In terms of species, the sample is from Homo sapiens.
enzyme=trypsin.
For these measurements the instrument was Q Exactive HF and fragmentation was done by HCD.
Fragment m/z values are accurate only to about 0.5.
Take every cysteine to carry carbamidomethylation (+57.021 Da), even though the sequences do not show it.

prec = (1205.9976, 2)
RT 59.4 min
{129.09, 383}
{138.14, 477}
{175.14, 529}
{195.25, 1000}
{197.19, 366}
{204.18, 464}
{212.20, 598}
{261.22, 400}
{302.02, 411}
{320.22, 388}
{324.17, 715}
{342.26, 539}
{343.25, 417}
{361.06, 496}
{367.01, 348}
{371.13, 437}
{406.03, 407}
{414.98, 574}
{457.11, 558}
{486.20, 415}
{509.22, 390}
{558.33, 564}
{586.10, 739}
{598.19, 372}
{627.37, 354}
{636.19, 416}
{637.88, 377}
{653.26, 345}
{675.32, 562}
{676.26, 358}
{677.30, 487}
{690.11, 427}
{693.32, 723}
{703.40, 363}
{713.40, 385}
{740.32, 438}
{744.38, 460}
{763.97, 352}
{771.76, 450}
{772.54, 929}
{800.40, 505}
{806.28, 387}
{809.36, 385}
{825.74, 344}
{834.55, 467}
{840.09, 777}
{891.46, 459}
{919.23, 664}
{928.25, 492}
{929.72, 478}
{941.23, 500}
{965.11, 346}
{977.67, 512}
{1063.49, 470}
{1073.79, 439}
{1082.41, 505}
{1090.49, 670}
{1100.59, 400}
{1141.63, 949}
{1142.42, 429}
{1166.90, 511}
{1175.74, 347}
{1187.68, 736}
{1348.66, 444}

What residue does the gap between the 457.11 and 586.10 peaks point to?
A gap of 128.99 fits glutamate (E), residue mass 129.04.

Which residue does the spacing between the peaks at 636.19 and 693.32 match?
The distance between the peaks is 57.13, which fits the residue mass of glycine (G), 57.02.

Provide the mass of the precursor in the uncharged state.
From (m/z − 1.00728) × 2 we get 2409.981 Da.

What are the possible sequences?
HGFDEWFGSPNCHFGPYDNK (0.99)

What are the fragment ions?
y2 261.22, y5 636.19, y6 693.32, y11 1348.66, b2 195.25, b3 342.26, b4 457.11, b5 586.10, b7 919.23, b9 1063.49, y1-18 129.09, b3-18 324.17

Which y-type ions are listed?
y2, y5, y6 and y11.